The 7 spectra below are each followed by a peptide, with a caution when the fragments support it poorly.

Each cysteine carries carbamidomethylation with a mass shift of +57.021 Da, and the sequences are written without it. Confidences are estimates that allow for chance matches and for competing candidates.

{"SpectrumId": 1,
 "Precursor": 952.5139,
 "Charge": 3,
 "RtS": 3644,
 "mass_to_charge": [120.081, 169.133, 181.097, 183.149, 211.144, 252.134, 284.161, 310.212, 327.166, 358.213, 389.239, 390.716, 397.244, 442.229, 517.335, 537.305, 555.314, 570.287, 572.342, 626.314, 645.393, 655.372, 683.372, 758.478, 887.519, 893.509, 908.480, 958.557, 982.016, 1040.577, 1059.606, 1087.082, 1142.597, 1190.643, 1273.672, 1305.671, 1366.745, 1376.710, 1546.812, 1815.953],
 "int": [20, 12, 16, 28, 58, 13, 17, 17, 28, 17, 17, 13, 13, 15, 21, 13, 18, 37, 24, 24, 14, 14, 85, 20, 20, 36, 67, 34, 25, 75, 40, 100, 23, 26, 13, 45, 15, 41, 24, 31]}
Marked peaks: 389.239 is y3, 517.335 is y4, 645.393 is y5, 758.478 is y6, 887.519 is y7, 958.557 is y8, 1059.606 is y9, 1190.643 is y10, 1305.671 is y11, 1376.710 is y12, 1546.812 is y14, 1815.953 is y17, 908.480 is y17^2, 982.016 is y18^2, 1087.082 is y20^2, 1273.672 is y24^2, 211.144 is b2, 310.212 is b3, 397.244 is b4, 555.314 is b6, 683.372 is b7, 893.509 is b9, 1040.577 is b10, 1366.745 is b14, 1142.597 is y21-NH3^2, 537.305 is b6-H2O, 183.149 is a2, 284.161 is internal-PVS, 327.166 is internal-PTAG, 358.213 is internal-PLF, 442.229 is internal-AELQ, 570.287 is internal-PVSSAQ, 120.081 is imm(F)
Peptide: LPVSSAQPLFPTAGLADMTAELQKKLE (high)
Cleavages seen: 19 of 26

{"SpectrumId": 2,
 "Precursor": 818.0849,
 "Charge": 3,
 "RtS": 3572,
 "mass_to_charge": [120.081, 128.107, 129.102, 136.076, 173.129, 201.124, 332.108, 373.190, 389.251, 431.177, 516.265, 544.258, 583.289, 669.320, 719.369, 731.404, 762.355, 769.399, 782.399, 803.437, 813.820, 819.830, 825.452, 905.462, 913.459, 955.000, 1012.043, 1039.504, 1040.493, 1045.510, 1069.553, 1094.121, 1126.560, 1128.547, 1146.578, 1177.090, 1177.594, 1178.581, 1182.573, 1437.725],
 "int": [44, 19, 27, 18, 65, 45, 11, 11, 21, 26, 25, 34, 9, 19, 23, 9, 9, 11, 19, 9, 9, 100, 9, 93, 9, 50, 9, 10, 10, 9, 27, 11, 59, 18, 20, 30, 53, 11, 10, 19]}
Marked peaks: 1146.578 is y10, 1437.725 is y12, 719.369 is y12^2, 825.452 is y14^2, 905.462 is y15^2, 955.000 is y16^2, 1126.560 is y19^2, 1177.090 is y20^2, 201.124 is b2, 431.177 is b4, 544.258 is b5, 1178.581 is b10, 173.129 is a2, 516.265 is a5, 332.108 is internal-TDD, 373.190 is internal-LVC, 136.076 is imm(Y), 1177.594 is y20^2 M+1
Peptide: VTDDLVCLVYKTDQAQ[Deamidated]DVKKI (low); alternatively VTDDLVCLVYKTDQ[Deamidated]AQDVKKI (low)
The doubt is over which residue is modified.

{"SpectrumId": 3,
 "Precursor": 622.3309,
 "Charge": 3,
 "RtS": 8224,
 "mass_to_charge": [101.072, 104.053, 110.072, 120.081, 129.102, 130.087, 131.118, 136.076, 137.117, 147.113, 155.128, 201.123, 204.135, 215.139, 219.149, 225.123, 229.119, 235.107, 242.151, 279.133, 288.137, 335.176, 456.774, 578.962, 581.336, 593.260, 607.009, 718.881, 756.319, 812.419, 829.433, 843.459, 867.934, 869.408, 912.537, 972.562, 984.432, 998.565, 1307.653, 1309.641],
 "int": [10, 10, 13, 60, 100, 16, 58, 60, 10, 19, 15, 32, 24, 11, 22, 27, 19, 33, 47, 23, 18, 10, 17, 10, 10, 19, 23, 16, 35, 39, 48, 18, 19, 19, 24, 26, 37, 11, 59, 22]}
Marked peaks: 147.113 is y1, 204.135 is y2, 335.176 is y3, 593.260 is y5, 756.319 is y6, 869.408 is y7, 984.432 is y8, 1307.653 is y11, 812.419 is y14^2, 242.151 is b2, 129.102 is y1-H2O, 130.087 is y1-NH3, 867.934 is y15-NH3^2, 225.123 is b2-NH3, 201.123 is internal-ID-CO, 229.119 is internal-ID, 101.072 is imm(Q), 104.053 is imm(M), 136.076 is imm(Y)
Peptide: LQSTKPIIDLYEEMGK (very high)
Cleavages seen: 9 of 15

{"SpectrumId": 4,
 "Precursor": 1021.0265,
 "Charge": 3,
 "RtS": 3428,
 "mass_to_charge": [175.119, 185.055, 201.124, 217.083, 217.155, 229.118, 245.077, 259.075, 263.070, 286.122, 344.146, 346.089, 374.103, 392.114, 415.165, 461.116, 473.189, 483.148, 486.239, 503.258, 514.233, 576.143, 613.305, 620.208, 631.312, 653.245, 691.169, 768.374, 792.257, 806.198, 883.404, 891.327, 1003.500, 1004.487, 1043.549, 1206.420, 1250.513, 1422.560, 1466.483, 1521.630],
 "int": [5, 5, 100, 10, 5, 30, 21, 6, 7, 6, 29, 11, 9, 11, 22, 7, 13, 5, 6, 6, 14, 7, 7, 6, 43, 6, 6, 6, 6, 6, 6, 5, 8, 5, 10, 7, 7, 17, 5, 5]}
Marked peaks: 217.155 is y2, 631.312 is y6, 768.374 is y7, 883.404 is y8, 1250.513 is y11, 1422.560 is y13, 1521.630 is y14, 229.118 is b2, 344.146 is b3, 473.189 is b4, 613.305 is y6-H2O, 201.124 is a2, 217.083 is internal-DE-CO, 245.077 is internal-DE, 263.070 is internal-M[Oxidation]D, 286.122 is internal-PGM, 346.089 is internal-DDD, 374.103 is internal-DEM[Oxidation]-H2O, 392.114 is internal-DEM[Oxidation], 415.165 is internal-PGME, 461.116 is internal-DDDD, 483.148 is internal-DHDD, 514.233 is internal-PGMEV
Peptide: DLDEM[Oxidation]DDDDDDDDVGDHDDDHPGMEVV (high)
Cleavages seen: 10 of 26

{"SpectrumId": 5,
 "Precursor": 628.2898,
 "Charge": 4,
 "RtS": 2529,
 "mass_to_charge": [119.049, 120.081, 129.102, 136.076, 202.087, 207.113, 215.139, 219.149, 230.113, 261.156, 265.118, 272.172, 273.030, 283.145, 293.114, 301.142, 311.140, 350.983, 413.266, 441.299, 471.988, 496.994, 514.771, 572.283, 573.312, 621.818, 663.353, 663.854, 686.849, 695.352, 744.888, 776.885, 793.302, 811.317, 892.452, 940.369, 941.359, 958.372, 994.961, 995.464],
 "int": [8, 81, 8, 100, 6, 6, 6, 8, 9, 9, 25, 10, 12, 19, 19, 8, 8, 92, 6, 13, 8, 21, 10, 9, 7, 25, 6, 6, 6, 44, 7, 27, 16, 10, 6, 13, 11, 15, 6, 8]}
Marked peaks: 261.156 is y2, 514.771 is y8^2, 572.283 is y9^2, 621.818 is y10^2, 695.352 is y11^2, 776.885 is y12^2, 994.961 is y16^2, 293.114 is b2, 811.317 is b7, 958.372 is b8, 129.102 is y1-H2O, 663.353 is y11-CH4SO^2, 744.888 is y12-CH4SO^2, 793.302 is b7-H2O, 940.369 is b8-H2O, 941.359 is b8-NH3, 265.118 is a2, 230.113 is internal-TQ, 283.145 is internal-FY-CO, 311.140 is internal-FY, 120.081 is imm(F), 136.076 is imm(Y), 663.854 is y11-CH4SO^2 M+1, 995.464 is y16^2 M+1
Peptide: YETQSDSFYFVDDRLVM[Oxidation]HNK (high)
Cleavages seen: 9 of 19

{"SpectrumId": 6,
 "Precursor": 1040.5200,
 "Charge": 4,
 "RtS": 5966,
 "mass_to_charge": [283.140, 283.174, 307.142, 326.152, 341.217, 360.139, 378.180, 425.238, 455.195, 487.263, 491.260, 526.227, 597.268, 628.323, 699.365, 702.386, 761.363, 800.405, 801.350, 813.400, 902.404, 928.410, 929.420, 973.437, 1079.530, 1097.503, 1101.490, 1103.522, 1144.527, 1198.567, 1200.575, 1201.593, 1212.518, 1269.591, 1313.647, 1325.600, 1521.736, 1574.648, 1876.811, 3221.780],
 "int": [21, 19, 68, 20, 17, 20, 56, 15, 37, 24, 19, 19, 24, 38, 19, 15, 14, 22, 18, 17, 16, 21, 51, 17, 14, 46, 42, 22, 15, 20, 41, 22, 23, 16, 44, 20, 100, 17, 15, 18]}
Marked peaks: 307.142 is y2, 378.180 is y3, 491.260 is y4, 628.323 is y5, 699.365 is y6, 800.405 is y7, 1097.503 is y9, 1212.518 is y10, 1325.600 is y11, 1521.736 is y13, 761.363 is y13^2, 283.140 is internal-PGQ, 341.217 is internal-QVI, 425.238 is internal-PVID
Peptide: PQEAAQFTSQVIILNHPGQISAGYSPVIDCHTAHIACK (high)
Cleavages seen: 10 of 37

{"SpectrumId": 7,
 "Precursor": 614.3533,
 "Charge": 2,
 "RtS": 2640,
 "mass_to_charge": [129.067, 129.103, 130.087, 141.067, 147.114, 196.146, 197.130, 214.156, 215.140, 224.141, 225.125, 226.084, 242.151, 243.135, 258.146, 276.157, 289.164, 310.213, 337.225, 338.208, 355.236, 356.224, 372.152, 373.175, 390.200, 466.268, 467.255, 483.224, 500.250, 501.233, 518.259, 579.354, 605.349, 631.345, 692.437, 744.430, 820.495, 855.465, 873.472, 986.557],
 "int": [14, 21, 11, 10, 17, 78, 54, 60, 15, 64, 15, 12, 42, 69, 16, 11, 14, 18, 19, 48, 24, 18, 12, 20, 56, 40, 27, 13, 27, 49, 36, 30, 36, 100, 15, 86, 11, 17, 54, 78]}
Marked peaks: 147.114 is y1, 276.157 is y2, 390.200 is y3, 518.259 is y4, 631.345 is y5, 744.430 is y6, 873.472 is y7, 986.557 is y8, 242.151 is b2, 355.236 is b3, 129.103 is y1-H2O, 130.087 is y1-NH3, 258.146 is y2-H2O, 373.175 is y3-NH3, 500.250 is y4-H2O, 501.233 is y4-NH3, 855.465 is y7-H2O, 224.141 is b2-H2O, 225.125 is b2-NH3, 337.225 is b3-H2O, 338.208 is b3-NH3, 466.268 is b4-H2O, 467.255 is b4-NH3, 579.354 is b5-H2O, 692.437 is b6-H2O, 820.495 is b7-H2O, 214.156 is a2, 605.349 is prec-H2O^2, 215.140 is internal-LE-CO, 243.135 is internal-LE, 372.152 is internal-QNE
Peptide: QLLEIIQNEK (very high)
Cleavages seen: 8 of 9

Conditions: The material is from Homo sapiens. Fragmentation mode: HCD.